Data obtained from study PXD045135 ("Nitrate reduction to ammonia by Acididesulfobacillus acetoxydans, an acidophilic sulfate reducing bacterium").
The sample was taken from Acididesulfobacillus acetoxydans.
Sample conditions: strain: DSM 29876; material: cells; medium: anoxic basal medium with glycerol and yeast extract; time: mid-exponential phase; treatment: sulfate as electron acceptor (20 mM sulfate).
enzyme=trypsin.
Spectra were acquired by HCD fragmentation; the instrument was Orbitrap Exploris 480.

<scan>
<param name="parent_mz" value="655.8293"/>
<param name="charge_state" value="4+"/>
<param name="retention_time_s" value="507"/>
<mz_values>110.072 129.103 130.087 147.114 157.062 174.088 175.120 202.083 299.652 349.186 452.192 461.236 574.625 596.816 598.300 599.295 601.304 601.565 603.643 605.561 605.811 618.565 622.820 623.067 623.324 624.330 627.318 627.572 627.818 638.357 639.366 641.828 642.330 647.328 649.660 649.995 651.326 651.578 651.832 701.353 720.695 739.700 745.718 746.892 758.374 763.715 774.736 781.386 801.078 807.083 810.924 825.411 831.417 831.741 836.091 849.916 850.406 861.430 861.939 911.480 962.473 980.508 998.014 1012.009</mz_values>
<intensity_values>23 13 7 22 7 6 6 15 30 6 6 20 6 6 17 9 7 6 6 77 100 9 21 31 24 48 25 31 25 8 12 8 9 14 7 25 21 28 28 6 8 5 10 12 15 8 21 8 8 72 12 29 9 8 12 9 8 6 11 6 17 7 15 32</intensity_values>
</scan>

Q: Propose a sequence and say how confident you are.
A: GGSPSVREETGAGGVRNSPAGVHGAADK
Certainty: almost certain
Other candidates: none found

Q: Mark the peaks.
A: 147.114 [y1]; 461.236 [y5]; 598.300 [y6]; 299.652 [y6^2]; 349.186 [y7^2]; 825.411 [y9]; 746.892 [y16^2]; 810.924 [y18^2]; 861.430 [y19^2]; 574.625 [y19^3]; 745.718 [y23^3]; 774.736 [y24^3]; 807.083 [y25^3]; 605.561 [y25^4]; 836.091 [y26^3]; 627.318 [y26^4]; 202.083 [b3]; 849.916 [b18^2]; 599.295 [b19^3]; 962.473 [b21^2]; 1012.009 [b22^2]; 720.695 [b23^3]; 739.700 [b24^3]; 129.103 [y1-18]; 130.087 [y1-17]; 623.324 [b7-18]; 174.088 [a3]; 651.326 [precursor-18^4]; 651.578 [precursor-17^4]; 110.072 [immonium H]; 605.811 [y25^4 isotope]; 627.572 [y26^4 isotope]; 627.818 [y26^4 2nd isotope]; 651.832 [precursor-17^4 isotope]; 861.939 [y19^2 isotope]